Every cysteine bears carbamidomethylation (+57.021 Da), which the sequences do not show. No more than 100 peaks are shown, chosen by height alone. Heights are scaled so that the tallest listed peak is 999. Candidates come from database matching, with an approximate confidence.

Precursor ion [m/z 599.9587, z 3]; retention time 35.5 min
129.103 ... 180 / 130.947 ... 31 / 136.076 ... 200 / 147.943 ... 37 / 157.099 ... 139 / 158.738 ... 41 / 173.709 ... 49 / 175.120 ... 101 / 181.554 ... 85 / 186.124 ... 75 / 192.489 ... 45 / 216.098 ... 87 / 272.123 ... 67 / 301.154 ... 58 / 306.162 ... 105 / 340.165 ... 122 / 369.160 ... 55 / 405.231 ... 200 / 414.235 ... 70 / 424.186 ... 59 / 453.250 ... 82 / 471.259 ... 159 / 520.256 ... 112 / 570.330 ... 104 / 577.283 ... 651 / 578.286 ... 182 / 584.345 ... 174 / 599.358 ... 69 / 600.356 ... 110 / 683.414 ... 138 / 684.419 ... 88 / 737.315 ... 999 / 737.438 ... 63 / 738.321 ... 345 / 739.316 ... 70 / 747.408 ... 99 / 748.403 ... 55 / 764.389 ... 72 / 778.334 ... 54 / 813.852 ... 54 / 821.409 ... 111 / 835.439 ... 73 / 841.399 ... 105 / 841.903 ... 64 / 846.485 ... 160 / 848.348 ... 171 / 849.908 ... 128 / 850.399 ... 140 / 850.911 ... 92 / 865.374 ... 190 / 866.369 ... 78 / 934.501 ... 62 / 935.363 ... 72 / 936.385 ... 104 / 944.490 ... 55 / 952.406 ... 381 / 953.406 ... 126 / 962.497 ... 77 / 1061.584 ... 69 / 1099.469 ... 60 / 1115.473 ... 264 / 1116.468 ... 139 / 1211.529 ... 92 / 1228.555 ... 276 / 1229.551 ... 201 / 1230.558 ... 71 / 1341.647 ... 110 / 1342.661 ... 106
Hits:
1) VGDGKILYSQCGDVMR (confidence 99%)
Modified residues: only the fixed ones
Formula: C75H124N22O25S2
Monoisotopic mass: 1796.8549 Da
Precursor mass error: -0.4 ppm
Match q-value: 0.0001
Measured neutral mass: 1796.854 Da
Order not shown by the fragments: G4-K5
Annotated peaks: 175.120 y1 +R, 306.162 y2 +M, 405.231 y3 +V, 520.256 y4 +D, 577.283 y5 +G, 737.315 y6 +C, 369.160 y6²⁺, 865.374 y7 +Q, 952.406 y8 +S, 1115.473 y9 +Y, 1228.555 y10 +L, 1341.647 y11 +I, 849.908 y15²⁺, 157.099 b2 +VG, 272.123 b3 +D, 570.330 b6 +GKI, 683.414 b7 +L, 846.485 b8 +Y, 848.348 y7-NH3, 424.186 y7-H2O²⁺, 1211.529 y10-NH3, 841.399 y15-NH3²⁺, 129.103 a2, 186.124 internal GK, 216.098 internal SQ, 301.154 internal DGK, 136.076 Imm-Y, 578.286 y5 13C, 684.419 b7 13C, 738.321 y6 13C, 841.903 y15-NH3²⁺ 13C, 953.406 y8 13C, 1116.468 y9 13C, 1229.551 y10 13C, 1230.558 y10 13C2, 1342.661 y11 13C

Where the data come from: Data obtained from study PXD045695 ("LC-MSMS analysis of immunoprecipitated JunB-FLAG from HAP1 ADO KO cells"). The sample was sourced from Homo sapiens. Sample conditions: strain: HAP1; material: cells; genotype: ADO knockout, transfected with JUNB-FLAG plasmid; health: chronic myelogenous leukemia derived cell line; treatment: non-targeting control siRNA; dose: 25 nM siRNA; medium: IMDM; extract: JUNB-FLAG immunoprecipitation (Flag-Trap), Arg-C digest. Mass spectrometer: Orbitrap Eclipse. Fragmentation method: HCD.